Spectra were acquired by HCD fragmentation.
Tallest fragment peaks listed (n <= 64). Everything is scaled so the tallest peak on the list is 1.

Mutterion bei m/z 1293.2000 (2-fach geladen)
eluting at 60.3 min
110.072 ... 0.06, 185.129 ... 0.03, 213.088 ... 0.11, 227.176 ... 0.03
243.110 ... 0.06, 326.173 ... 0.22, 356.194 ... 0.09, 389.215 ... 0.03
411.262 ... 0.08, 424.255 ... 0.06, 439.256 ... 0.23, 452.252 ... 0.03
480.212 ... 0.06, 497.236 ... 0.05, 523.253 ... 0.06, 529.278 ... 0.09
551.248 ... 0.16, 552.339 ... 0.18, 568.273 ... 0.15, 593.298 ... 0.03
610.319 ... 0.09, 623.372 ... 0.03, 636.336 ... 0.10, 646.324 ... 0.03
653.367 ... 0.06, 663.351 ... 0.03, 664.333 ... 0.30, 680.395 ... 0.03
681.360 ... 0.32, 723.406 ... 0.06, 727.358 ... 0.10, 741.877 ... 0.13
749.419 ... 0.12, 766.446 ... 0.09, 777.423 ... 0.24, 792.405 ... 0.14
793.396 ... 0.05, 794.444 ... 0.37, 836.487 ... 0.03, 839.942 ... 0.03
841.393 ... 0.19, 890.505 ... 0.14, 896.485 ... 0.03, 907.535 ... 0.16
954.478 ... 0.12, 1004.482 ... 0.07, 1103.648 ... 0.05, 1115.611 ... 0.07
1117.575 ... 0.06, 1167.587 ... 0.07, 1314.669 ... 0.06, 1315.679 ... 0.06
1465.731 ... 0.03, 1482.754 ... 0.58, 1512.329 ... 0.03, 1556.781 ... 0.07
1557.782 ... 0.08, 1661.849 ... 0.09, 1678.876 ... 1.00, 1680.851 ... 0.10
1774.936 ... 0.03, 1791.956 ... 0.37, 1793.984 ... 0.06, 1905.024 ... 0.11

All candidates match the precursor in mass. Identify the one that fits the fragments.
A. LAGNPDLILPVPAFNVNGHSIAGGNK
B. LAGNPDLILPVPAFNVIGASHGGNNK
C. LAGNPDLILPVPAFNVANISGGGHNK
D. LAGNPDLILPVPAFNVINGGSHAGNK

D

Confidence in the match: near certain, 99%
Annotation: 110.072 = immonium H; 185.129 = b2; 213.088 = int PD; 227.176 = int LI; 243.110 = int AGN; 326.173 = int PDL; 356.194 = b4; 389.215 = y4; 439.256 = int PDLI; 529.278 = int PAFNV; 551.248 = b6-NH3; 552.339 = int PDLIL; 568.273 = b6; 653.367 = a7; 663.351 = b7-H2O; 664.333 = b7-NH3; 681.360 = b7; 727.358 = y8; 741.877 = y15++; 766.446 = a8; 777.423 = b8-NH3; 794.444 = b8; 839.942 = y17++; 841.393 = y9; 890.505 = b9-NH3; 896.485 = y18++; 907.535 = b9; 954.478 = y10; 1103.648 = b11; 1115.611 = y22++; 1167.587 = y12; 1314.669 = y13; 1315.679 = y13 M+1; 1465.731 = y15-NH3; 1482.754 = y15; 1661.849 = y17-NH3; 1678.876 = y17; 1774.936 = y18-NH3; 1791.956 = y18; 1905.024 = y19